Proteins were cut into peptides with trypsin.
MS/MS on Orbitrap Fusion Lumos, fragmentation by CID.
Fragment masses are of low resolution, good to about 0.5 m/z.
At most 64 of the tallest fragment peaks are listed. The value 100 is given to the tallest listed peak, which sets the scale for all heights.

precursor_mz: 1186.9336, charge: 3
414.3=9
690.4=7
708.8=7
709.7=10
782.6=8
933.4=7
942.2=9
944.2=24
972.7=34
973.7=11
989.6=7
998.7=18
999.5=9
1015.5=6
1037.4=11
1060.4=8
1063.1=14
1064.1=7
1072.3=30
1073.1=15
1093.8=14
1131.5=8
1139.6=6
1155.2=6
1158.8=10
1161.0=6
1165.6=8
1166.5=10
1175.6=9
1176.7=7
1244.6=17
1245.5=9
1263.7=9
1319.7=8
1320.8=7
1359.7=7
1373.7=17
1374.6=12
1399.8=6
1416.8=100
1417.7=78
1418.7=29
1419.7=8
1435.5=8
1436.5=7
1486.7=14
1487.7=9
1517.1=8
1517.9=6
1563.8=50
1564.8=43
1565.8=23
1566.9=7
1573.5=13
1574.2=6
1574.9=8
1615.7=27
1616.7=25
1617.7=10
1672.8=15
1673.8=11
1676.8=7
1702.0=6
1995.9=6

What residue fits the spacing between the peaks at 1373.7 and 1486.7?
Peak-to-peak difference 113.0; matches leucine or isoleucine (L/I), residue mass 113.1.

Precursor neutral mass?
That works out to 3557.779 Da: (m/z − 1.00728) × 3.

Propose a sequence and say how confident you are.
KLDDQSEDEALELEGPLIM[Oxidation]PGSGTDVLYIGPLK, high

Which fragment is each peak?
414.3  y4
690.4  y6
708.8  y14^2
782.6  y15^2
942.2  b17^2
944.2  y18^2
972.7  y19^2
989.6  b18-H2O^2
998.7  b18^2
1037.4  y20^2
1060.4  b9
1063.1  b19-H2O^2
1072.3  b19^2
1093.8  y21^2
1131.5  b10
1175.6  y11
1176.7  y11 M+1
1244.6  b11
1245.5  b11 M+1
1319.7  y13
1320.8  y13 M+1
1373.7  b12
1374.6  b12 M+1
1399.8  y14-NH3
1416.8  y14
1417.7  y14 M+1
1435.5  b27^2
1486.7  b13
1487.7  b13 M+1
1517.1  b28^2
1563.8  y15
1564.8  y15 M+1
1573.5  b29^2
1615.7  b14
1616.7  b14 M+1
1672.8  b15
1673.8  b15 M+1
1676.8  y16
1995.9  b18

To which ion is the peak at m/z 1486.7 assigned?
mz=1486.7; ion=b13; description=the first 13 residues (KLDDQSEDEALEL), charge 1+

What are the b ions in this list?
b9, b10, b11, b12, b13, b14, b15, b17, b18, b19, b27, b28 and b29.

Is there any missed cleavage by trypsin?
Yes: after K1 (1 in all).

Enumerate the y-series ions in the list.
y4, y6, y11, y13, y14, y15, y16, y18, y19, y20 and y21.